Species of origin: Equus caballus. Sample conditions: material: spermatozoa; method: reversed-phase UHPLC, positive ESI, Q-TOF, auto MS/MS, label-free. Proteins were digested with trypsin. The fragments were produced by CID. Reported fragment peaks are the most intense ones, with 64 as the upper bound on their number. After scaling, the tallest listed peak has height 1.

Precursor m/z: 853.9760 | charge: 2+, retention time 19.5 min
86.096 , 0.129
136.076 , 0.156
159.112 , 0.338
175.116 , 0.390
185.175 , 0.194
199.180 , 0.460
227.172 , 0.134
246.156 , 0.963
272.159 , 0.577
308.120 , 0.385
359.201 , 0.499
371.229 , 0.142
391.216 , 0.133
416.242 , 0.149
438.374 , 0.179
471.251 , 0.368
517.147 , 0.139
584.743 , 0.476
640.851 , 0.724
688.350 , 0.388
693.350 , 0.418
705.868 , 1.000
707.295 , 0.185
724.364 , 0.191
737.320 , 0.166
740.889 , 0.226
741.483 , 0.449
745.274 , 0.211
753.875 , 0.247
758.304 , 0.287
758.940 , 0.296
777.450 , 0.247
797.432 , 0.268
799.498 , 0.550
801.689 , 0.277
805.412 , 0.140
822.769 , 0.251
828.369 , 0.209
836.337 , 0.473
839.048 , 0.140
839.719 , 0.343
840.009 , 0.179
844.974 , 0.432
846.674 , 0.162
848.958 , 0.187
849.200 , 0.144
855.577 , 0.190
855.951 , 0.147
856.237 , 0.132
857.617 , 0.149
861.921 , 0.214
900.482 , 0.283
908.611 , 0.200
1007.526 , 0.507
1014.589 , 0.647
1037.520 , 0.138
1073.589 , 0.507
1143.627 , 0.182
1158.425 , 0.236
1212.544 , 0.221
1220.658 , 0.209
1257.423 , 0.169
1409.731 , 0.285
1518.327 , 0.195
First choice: LLAEHETNVLVLEAR (confidence 0.99)
Monoisotopic mass: 1705.9363 Da
Precursor error: +0.7 ppm
Share of listed intensity explained: 35%
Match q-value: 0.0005
Order not fixed by the main ion series: T7-N8, L10-E13
Explained peaks: 246.156 y2 | 640.851 y11(2+) | 1014.589 y9 | 799.498 y7 | 1007.526 b9 | 199.180 a2 | 844.974 p-H2O(2+) | 693.350 b6 | 175.116 y1 | 471.251 y4-NH3 | 1409.731 y12 | 797.432 y14(2+) | 740.889 y13(2+) | 1143.627 y10 | 227.172 b2 | 86.096 immonium L/I